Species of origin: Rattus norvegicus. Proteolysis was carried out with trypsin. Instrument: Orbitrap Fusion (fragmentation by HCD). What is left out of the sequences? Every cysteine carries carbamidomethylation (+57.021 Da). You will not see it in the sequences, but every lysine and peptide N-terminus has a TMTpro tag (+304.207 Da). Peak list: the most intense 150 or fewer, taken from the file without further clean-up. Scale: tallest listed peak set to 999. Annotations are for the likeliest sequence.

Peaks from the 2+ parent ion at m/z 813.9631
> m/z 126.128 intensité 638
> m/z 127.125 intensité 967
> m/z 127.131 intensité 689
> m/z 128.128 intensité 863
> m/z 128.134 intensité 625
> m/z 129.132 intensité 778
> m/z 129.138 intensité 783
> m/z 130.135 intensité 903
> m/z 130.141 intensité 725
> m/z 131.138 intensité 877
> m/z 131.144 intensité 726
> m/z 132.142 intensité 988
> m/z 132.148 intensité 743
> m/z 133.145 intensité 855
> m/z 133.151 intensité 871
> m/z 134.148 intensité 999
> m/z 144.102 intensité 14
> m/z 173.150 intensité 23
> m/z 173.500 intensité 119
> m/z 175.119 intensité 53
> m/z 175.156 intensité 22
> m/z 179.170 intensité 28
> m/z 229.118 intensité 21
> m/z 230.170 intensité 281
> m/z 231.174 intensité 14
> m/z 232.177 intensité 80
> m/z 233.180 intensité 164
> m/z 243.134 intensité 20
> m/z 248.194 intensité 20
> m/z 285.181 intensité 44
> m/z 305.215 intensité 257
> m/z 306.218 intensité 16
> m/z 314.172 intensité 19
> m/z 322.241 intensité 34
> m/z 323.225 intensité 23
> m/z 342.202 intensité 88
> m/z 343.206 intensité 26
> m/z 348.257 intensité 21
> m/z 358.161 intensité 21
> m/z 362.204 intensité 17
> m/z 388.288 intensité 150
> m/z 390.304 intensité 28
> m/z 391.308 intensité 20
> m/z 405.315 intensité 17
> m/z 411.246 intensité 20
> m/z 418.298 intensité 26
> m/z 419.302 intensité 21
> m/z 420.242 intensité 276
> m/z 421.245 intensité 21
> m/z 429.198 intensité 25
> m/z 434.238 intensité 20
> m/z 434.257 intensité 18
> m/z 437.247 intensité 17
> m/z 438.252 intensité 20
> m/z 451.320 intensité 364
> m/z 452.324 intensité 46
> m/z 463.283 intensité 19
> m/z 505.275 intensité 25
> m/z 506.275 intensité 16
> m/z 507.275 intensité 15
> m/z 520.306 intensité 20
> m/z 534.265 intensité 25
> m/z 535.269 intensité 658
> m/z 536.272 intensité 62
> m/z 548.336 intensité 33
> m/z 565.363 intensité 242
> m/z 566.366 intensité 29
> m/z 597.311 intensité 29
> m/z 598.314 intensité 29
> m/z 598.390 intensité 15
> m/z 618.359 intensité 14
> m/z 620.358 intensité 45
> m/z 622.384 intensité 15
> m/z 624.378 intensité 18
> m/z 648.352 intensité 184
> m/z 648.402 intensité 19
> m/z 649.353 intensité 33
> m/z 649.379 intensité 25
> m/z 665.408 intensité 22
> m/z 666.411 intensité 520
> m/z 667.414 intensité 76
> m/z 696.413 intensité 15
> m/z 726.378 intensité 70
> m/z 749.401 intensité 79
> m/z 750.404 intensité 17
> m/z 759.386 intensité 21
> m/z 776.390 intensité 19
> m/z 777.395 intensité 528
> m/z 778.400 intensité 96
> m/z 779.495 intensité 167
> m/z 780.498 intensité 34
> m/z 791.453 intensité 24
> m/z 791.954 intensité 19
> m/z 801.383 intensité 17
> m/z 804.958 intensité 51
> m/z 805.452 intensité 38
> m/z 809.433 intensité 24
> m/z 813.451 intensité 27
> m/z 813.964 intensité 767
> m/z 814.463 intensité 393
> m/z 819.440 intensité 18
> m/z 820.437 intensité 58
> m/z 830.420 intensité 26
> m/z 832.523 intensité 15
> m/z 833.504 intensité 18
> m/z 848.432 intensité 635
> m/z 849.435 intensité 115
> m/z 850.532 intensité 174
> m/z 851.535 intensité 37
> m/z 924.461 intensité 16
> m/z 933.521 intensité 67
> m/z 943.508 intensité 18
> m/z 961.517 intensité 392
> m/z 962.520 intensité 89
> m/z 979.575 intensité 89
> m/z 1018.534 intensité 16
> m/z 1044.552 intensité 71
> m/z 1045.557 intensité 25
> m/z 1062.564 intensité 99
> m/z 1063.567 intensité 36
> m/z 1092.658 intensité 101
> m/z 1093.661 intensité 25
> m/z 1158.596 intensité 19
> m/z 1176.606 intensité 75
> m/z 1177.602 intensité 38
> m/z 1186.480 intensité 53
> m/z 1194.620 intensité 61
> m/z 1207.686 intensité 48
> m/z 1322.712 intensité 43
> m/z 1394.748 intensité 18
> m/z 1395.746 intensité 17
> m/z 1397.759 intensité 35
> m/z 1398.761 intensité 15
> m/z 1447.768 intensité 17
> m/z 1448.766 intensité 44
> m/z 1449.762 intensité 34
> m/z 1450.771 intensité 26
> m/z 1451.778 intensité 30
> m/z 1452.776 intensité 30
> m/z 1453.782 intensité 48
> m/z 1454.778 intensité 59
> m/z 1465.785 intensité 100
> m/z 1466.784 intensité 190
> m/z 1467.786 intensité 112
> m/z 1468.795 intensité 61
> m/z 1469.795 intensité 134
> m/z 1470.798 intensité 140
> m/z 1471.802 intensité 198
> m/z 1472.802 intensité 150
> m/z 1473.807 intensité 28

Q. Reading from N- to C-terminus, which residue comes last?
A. K, that is, lysine.

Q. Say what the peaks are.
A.
mz,ion
126.128,reporter
127.125,reporter
127.131,reporter
128.128,reporter
128.134,reporter
129.132,reporter
129.138,reporter
130.135,reporter
130.141,reporter
131.138,reporter
131.144,reporter
132.142,reporter
132.148,reporter
133.145,reporter
133.151,reporter
134.148,reporter
229.118,internal DL
243.134,internal LE
305.215,tag ion
306.218,tag ion iso1
314.172,internal LEA
358.161,internal DLE
420.242,b1
421.245,b1 iso1
429.198,internal DLEA
451.320,y1
452.324,y1 iso1
535.269,b2
536.272,b2 iso1
548.336,y2-NH3
565.363,y2
566.366,y2 iso1
620.358,a3
648.352,b3
648.402,y3-H2O
649.353,b3 iso1
649.379,y3-NH3
666.411,y3
667.414,y3 iso1
749.401,a4
750.404,a4 iso1
759.386,b4-H2O
777.395,b4
778.400,b4 iso1
779.495,y4
780.498,y4 iso1
804.958,precursor-H2O 2+
813.964,precursor 2+
814.463,precursor 2+ iso1
820.437,a5
830.420,b5-H2O
832.523,y5-H2O
833.504,y5-NH3
848.432,b5
849.435,b5 iso1
850.532,y5
851.535,y5 iso1
933.521,a6
943.508,b6-H2O
961.517,b6
962.520,b6 iso1
979.575,y6
1044.552,b7-H2O
1045.557,b7-H2O iso1
1062.564,b7
1063.567,b7 iso1
1092.658,y7
1093.661,y7 iso1
1158.596,b8-H2O
1176.606,b8
1177.602,b8 iso1
1207.686,y8

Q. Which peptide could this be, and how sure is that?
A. DDLEAITNK
Chance of being right: 99%
Alternative assignments: n/a

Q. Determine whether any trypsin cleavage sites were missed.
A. No missed cleavages.

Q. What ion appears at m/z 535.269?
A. The ion b2 gives the peak at m/z 535.269; it corresponds to the first 2 residues (DD), charge 1+.

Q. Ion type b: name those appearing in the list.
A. b1, b2, b3, b4, b5, b6, b7 and b8.